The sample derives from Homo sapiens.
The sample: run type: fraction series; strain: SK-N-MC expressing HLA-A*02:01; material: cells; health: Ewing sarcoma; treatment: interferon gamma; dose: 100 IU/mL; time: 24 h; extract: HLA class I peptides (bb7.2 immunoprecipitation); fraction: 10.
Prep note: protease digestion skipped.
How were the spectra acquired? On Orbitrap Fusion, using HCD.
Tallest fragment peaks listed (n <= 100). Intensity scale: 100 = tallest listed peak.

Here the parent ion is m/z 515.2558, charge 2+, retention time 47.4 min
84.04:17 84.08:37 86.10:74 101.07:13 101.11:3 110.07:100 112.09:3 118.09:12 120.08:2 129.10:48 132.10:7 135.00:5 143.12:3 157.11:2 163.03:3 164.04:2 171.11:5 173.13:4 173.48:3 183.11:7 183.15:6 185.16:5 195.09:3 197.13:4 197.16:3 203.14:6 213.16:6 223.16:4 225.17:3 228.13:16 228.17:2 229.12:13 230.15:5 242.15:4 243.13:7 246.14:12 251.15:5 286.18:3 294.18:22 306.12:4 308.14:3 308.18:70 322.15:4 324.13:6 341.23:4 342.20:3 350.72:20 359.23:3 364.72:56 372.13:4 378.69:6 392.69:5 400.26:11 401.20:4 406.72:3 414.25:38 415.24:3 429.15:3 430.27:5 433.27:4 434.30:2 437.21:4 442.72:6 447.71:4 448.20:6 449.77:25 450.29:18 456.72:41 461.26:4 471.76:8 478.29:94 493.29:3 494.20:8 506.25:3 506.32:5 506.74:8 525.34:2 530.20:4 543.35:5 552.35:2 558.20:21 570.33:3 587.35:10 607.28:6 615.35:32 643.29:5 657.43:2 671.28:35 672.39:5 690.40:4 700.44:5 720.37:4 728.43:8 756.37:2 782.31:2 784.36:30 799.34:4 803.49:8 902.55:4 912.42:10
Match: SM(ox)HGEILQV (confidence 0.99)
Formula: C43H72N12O15S; Precursor error: +0.9 ppm; Explained intensity: 40%; Bond coverage: 6 of 8; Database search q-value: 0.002; Protein's organism: Homo sapiens; Observed mass: 1028.497 Da; Residues the ladder does not order: S1-H3
Fragment assignments: 118.09 (y1), 246.14 (y2), 359.23 (y3), 372.13 (b3), 429.15 (b4), 558.20 (b5), 671.28 (b6), 784.36 (b7), 392.69 (b7²⁺), 912.42 (b8), 456.72 (b8²⁺), 228.13 (y2-H2O), 229.12 (y2-NH3), 342.20 (y3-NH3), 308.14 (b3-CH4SO), 494.20 (b5-CH4SO), 607.28 (b6-CH4SO), 720.37 (b7-CH4SO), 447.71 (b8-H2O²⁺), 448.20 (b8-NH3²⁺), 530.20 (a5), 643.29 (a6), 756.37 (a7), 506.25 (precursor-H2O²⁺), 506.74 (precursor-NH3²⁺), 306.12 (HGE-H2O internal), 324.13 (HGE internal), 437.21 (HGEI internal), 84.04 (imm. E-H2O), 86.10 (imm. L/I), 101.07 (imm. Q), 110.07 (imm. H)
Probably co-isolated: RLAHHLVAL, 2+, precursor 515.32. Ions: 132.10 (y1), 203.14 (y2), 341.23 (b3), 478.29 (b4), 552.35 (y5), 615.35 (b5), 728.43 (b6)